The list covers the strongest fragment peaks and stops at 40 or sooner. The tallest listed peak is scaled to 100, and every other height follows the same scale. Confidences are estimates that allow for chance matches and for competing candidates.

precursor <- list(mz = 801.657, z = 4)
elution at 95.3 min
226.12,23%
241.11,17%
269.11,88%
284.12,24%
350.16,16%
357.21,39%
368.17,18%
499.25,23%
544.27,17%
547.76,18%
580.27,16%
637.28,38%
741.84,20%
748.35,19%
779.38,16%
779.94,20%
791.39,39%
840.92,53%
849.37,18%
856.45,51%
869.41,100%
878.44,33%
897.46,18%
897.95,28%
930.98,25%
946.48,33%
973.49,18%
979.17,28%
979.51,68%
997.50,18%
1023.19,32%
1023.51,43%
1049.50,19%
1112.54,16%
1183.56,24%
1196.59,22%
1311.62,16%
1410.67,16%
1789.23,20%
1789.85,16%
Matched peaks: y_7 (869.41) | y_8 +K (997.50) | y_8^2+ (499.25) | y_9 +D (1112.54) | y_10 +A (1183.56) | y_11 +Q (1311.62) | y_21^3+ (856.45) | y_25^3+ (979.17) | b_2 +HM (269.11) | b_3 +V (368.17) | b_6 +GPD (637.28) | b_12^2+ (741.84) | b_13^2+ +V (791.39) | b_14^2+ +V (840.92) | b_15^2+ +I (897.46) | y_8-H2O (979.51) | y_9-H2O^2+ (547.76) | b_3-H2O (350.16) | a_2 (241.11) | int. PSFFT (580.27) | b_15^2+ M+1 (897.95)
Peptide: HMVGPDWRQLFDVVIVQADKPSFFTDR
Confidence in the match: 90%
Elemental formula: C147H219N39O40S
Matched intensity: 61%
Bonds covered: 12 of 26
From protein: 5'-nucleotidase domain-containing protein 2 (NT5DC2, Q9H857)
Residues: 281-307
Taxon: Homo sapiens
Measured neutral mass: 3202.599 Da

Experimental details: The sample material stems from Homo sapiens. Recorded for this sample: strain: HEK293; material: cell lysate; extract: GFP-Trap affinity pull-down. The digesting enzyme was trypsin. How were the spectra acquired? On Q Exactive HF-X, using HCD.